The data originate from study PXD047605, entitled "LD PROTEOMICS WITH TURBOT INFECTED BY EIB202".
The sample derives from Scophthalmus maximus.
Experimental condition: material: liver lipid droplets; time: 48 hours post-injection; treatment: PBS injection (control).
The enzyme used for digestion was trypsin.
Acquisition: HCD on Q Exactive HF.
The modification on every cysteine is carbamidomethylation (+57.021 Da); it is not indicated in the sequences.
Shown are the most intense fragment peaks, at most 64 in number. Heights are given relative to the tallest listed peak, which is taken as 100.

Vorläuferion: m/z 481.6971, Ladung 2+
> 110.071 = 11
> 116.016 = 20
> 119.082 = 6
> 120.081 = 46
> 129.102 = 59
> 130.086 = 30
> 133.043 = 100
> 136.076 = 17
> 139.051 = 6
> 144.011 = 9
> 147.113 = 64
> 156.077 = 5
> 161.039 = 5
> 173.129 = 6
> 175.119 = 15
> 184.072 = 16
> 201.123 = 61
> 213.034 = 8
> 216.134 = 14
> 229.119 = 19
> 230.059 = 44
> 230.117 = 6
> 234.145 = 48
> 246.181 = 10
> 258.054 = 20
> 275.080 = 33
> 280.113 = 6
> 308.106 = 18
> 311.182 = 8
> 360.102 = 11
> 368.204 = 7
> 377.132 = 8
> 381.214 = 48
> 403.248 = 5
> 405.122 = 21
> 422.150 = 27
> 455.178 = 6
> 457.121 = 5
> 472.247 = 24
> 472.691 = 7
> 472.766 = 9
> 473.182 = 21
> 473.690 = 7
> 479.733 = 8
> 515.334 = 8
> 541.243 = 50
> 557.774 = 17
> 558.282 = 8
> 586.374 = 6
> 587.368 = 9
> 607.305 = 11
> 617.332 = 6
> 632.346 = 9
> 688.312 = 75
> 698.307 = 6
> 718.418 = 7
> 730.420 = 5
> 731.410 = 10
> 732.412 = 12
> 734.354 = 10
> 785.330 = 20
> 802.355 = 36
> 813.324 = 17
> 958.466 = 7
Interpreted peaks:
y_1	147.113
y_2	234.145
y_3	381.214
y_4	541.243
y_5	688.312
y_6	802.355
b_2	275.080
b_3	422.150
y_1-H2O	129.102
y_1-NH3	130.086
y_2-H2O	216.134
y_6-NH3	785.330
b_2-NH3	258.054
b_3-NH3	405.122
a_1	133.043
precursor-H2O(2+)	472.691
precursor-NH3(2+)	473.182
internal FC-CO	280.113
internal FC	308.106
internal FCF	455.178
immonium F	120.081
Call: CNFCFSK
Probability correct: 0.99
Elemental formula: C41H59N11O12S2
Theoretical neutral mass: 961.3786 Da
Precursor mass error: +1.1 ppm
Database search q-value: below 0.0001
Protein: Putative three finger toxin MALT0070C-like (SMAX5B_022707, A0A2U9AWH9)
Protein positions: 22-28
Species: Scophthalmus maximus
Order not fixed by the main ion series: none